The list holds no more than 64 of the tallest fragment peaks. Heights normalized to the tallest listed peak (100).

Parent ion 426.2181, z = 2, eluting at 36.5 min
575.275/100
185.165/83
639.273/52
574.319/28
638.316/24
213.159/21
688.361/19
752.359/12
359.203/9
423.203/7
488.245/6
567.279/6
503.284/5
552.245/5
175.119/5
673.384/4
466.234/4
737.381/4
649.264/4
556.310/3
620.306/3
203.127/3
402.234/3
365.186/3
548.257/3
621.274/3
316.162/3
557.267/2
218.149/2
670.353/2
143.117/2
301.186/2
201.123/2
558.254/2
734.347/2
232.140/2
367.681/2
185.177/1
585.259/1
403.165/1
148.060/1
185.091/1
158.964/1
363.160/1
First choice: VLSETM[Oxidation]R - very high, 99%
Mods: oxidation on M6
Calculated mass: 850.4219 Da
Error: -0.2 ppm
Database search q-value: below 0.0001
From protein: Asparaginase (B9G79_06840, A0A1Z3N788)
Organism: Bdellovibrio bacteriovorus
Order not fixed by the main ion series: T5-M6
Marked peaks:
y1 175.119
a2 185.165
int. LS 201.123
b2 213.159
y3-CH4SO 359.203
y6-H2O²⁺ 367.681
y3 423.203
y4-CH4SO 488.245
y4 552.245
y5-CH4SO 575.275
y5-H2O 621.274
y5 639.273
y6-CH4SO 688.361
y6-H2O 734.347
y6 752.359
Further peaks fit a co-eluting peptide: LVATTM[Oxidation]AK, charge 2, m/z 425.74; its peaks: y2 218.149, y3 365.186, y4 466.234, y5 567.279, y6 638.316, y7 737.381

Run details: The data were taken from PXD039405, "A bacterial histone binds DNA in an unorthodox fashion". Experimental condition: organism: Bdellovibrio bacteriovorus; material: cells; extract: whole cell extract; method: Q Exactive, HCD, 120 min gradient. The protease used was trypsin. The peptide ions were fragmented by HCD.